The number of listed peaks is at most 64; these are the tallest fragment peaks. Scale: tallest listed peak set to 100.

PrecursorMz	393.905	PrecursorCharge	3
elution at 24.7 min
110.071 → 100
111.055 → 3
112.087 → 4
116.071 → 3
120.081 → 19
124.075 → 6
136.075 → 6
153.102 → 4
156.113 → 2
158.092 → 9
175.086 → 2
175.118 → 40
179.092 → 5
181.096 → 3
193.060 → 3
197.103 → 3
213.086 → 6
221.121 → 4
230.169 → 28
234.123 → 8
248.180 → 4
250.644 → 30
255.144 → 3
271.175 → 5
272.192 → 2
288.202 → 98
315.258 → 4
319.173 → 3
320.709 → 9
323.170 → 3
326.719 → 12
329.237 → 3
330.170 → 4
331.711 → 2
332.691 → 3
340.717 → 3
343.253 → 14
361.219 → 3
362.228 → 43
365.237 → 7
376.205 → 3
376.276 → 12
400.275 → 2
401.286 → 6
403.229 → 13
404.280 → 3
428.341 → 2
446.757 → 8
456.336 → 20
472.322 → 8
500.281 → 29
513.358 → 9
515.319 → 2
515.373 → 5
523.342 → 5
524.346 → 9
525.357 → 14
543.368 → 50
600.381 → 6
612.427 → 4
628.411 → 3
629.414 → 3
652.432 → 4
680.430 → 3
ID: [TMT6plex]-LLSHPDIR (confident, 99%)
PTMs: a TMT 6/10/11-plex tag on the N-terminus; Monoisotopic mass: 1178.6974 Da; Explained intensity: 67%; Bond coverage: 7 of 7; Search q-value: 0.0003; From protein: Fructose-1,6-bisphosphatase class 1 (fbp, A0A6P1ZK35); Location: 194-201; Order taken from the database: none
Fragment annotation: 110.071 immonium H | 288.202 y2 | 543.368 b3 | 175.118 y1 | 250.644 y4 2+ | 500.281 y4 | 230.169 intact tag | 456.336 b2 | 343.253 b1 | 525.357 b3-H2O | 403.229 y3 | 158.092 y1-NH3 | 446.757 b6 2+ | 213.086 internal-PD | 271.175 y2-NH3 | 515.373 a3 | 112.087 immonium R-NH3 | 315.258 a1 | 652.432 a4 | 680.430 b4 | 340.717 b4 2+ | 319.173 y5 2+ | 331.711 b4-H2O 2+ | 428.341 a2

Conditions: The sample was prepared from Oceanidesulfovibrio marinus. Sample details: run type: fraction series; strain: CS1; material: cells. Digestion protease: trypsin. Acquisition details: instrument Q Exactive Plus, fragmentation HCD.